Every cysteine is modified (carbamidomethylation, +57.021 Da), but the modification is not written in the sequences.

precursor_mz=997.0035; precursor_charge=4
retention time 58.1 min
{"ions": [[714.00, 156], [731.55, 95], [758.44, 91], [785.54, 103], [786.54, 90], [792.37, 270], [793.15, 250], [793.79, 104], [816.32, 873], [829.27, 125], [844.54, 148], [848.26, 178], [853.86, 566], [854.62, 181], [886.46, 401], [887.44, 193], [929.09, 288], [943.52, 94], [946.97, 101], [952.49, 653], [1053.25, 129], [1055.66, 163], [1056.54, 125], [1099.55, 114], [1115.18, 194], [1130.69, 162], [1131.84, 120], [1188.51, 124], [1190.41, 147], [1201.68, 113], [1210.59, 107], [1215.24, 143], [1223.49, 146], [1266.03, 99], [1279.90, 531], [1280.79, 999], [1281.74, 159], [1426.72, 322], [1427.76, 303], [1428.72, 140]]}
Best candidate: SELANAIREN(deam)GFEHPSEVQHQALPQAMLGADILAQAK (prob. 65%); else SELAN(deam)AIRENGFEHPSEVQHQALPQAMLGADILAQAK (prob. 10%); else other (prob. 25%)
Precursor neutral mass: 3983.985 Da
Ion assignments (first sequence): 816.32 = b22+++, 952.49 = b26+++, 853.86 = b23+++, 1279.90 = b23++, 886.46 = y9, 1426.72 = y14, 1427.76 = y14 isotope, 1115.18 = b20-H2O++ or b31+++, 887.44 = y9 isotope, 1055.66 = b19++, 1130.69 = y11, 714.00 = y14++, 1190.41 = b33+++, 1223.49 = b22++, 829.27 = y8, 1188.51 = b21++, 1131.84 = y11 isotope, 1099.55 = b10, 1201.68 = y12, 785.54 = b14++, 758.44 = y7

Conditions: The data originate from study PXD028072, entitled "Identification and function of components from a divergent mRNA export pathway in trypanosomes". The sample comes from Trypanosoma cruzi Dm28c. Sample conditions: strain: Dm28c; treatment: pull-down bait TcSub2. Proteins were digested with trypsin. Spectra from LTQ Orbitrap XL ETD. Fragment tolerance: 0.5 m/z.